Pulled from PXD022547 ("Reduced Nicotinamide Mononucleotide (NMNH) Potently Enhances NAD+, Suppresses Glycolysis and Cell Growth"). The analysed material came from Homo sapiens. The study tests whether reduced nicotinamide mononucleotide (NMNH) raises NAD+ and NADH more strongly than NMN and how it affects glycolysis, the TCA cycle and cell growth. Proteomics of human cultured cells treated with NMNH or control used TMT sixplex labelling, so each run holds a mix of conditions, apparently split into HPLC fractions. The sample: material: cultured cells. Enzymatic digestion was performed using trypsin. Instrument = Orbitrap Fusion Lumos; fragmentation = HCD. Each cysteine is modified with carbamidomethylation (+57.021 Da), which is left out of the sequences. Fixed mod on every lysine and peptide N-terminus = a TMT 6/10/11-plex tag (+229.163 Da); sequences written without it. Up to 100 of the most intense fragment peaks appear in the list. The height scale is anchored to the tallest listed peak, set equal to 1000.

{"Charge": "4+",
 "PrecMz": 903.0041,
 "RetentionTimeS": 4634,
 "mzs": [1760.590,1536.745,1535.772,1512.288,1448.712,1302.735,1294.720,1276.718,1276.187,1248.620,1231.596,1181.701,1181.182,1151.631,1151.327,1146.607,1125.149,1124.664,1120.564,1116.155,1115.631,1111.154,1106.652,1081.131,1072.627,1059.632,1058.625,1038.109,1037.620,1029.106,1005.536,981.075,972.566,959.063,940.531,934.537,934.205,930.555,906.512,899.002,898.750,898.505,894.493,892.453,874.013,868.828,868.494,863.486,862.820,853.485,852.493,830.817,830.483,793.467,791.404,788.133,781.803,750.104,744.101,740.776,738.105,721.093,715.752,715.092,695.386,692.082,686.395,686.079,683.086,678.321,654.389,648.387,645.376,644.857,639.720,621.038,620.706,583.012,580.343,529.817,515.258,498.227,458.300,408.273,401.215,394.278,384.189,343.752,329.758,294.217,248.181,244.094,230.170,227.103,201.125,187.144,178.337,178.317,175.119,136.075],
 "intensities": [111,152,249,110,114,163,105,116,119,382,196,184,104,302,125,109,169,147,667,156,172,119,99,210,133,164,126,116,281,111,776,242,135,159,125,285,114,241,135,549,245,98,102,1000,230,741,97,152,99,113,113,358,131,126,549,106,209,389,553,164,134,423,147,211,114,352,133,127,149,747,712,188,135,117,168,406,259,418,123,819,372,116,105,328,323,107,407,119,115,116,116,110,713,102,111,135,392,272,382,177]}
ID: KVEQDTETKITISSLQDLTLYNPER
Certainty: secure, 99%
Modifications: only the fixed ones
Matched intensity: 69%
Bond coverage: 22 of 24
Protein: Insulin-like growth factor 2 mRNA-binding protein 1 (IGF2BP1, Q9NZI8)
Location: 301-325
Protein's organism: Homo sapiens
Residues the ladder does not order: Q4-D5, P23-E24
Annotated peaks:
imm(Y) 136.075
y1 175.119
internal IS 201.125
internal PE 227.103
tag ion 230.170
internal QD 244.094
b1++ 294.217
b2++ 343.752
y3-NH3 384.189
y3 401.215
b3++ 408.273
y4-NH3 498.227
y4 515.258
b5++ 529.817
b6++ 580.343
b9+++ 583.012
b10+++ 620.706
b10+++ isotope 621.038
b7++ 644.857
b11+++ 654.389
y5 678.321
b12+++ 692.082
b8++ 695.386
b13+++ 721.093
b14+++ 750.104
y6 791.404
b16+++ 830.483
b16+++ isotope 830.817
b17+++ 868.828
b9++ 874.013
y7 892.453
parent-H2O++++ 898.505
parent-NH3++++ 898.750
parent-NH3++++ isotope 899.002
b18+++ 906.512
b10++ 930.555
b11-NH3++ 972.566
b11++ 981.075
y8 1005.536
b12-NH3++ 1029.106
b12++ 1037.620
b5 1058.625
b5 isotope 1059.632
b13-NH3++ 1072.627
b13++ 1081.131
y9 1120.564
b14++ 1124.664
b15++ 1181.182
y10-NH3 1231.596
y10 1248.620
y20++ 1276.187
b17++ 1302.735
y13 1535.772